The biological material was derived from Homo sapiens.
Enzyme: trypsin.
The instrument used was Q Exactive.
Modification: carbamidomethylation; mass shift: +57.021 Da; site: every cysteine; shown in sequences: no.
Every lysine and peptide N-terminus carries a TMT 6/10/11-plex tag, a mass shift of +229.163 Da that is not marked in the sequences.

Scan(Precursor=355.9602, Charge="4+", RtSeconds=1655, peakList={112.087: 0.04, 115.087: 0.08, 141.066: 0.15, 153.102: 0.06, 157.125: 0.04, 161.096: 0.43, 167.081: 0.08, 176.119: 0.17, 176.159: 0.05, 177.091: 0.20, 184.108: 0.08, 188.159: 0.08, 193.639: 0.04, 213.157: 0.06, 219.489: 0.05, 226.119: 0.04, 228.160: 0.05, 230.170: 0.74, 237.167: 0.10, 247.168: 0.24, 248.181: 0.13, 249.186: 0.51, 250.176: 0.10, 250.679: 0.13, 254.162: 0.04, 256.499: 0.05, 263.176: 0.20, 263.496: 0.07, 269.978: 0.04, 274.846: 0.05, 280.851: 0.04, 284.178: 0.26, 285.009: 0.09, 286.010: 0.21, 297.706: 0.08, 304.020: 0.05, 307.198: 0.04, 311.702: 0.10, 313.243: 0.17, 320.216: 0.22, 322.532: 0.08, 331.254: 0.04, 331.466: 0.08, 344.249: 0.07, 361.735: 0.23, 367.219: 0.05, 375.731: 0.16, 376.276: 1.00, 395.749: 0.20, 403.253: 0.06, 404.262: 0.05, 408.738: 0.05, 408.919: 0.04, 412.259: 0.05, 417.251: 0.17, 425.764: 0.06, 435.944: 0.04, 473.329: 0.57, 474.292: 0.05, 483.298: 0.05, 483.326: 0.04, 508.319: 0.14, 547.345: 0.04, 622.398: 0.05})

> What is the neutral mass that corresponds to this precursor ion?
The calculation (m/z − 1.00728) × 4 returns 1419.812 Da.

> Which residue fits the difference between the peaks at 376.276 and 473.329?
With a residue mass of 97.053, proline (P) matches the gap of 97.053.

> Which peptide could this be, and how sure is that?
RRPQT(ph)PK 99%

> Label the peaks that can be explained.
112.087 = imm. R-NH3, 193.639 = b1++, 230.170 = tag ion, 237.167 = y2++, 256.499 = b4+++, 263.176 = b2-NH3++, 311.702 = b3-NH3++, 320.216 = b3++, 331.466 = prec-H3PO4++++, 375.731 = b4-NH3++, 376.276 = y1, 425.764 = b5-H3PO4++, 473.329 = y2, 474.292 = b6-H3PO4++, 622.398 = b3-NH3

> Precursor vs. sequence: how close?
Calculated m/z 355.9602 implies an error of 0.0 ppm.